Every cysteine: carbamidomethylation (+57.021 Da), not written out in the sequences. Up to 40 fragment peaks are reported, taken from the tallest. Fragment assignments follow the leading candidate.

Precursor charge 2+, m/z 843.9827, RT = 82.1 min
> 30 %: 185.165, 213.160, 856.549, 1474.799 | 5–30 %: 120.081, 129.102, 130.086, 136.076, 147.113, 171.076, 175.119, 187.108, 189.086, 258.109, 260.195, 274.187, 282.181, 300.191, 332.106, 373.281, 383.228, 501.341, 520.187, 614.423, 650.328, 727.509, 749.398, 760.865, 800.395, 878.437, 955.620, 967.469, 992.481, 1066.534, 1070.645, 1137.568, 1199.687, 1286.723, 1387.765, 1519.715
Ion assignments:
y1 147.113
y2 260.195
y3 373.281
y4 501.341
y5 614.423
y6 727.509
y7 856.549
y8 955.620
y9 1070.645
y10 1199.687
y11 1286.723
y12 1387.765
y13 1474.799
b2 213.160
b3 300.191
y1-H2O 129.102
y1-NH3 130.086
b3-H2O 282.181
b4-H2O 383.228
a2 185.165
internal ST-H2O 171.076
internal VS 187.108
internal ST 189.086
internal SED 332.106
Best hit: LVSTSEDVEILQIIK, 99%
Chemical formula: C75H131N17O26; Calculated monoisotopic mass: 1685.9451 Da; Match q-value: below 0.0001; Source protein: Uncharacterized protein (100120779, A0A7M7G992); Species: Nasonia vitripennis

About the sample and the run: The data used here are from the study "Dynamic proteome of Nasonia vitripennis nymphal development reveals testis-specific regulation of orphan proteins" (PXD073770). This sample is of Nasonia vitripennis origin. The enzyme used for digestion was trypsin. Instrument used: Q Exactive HF.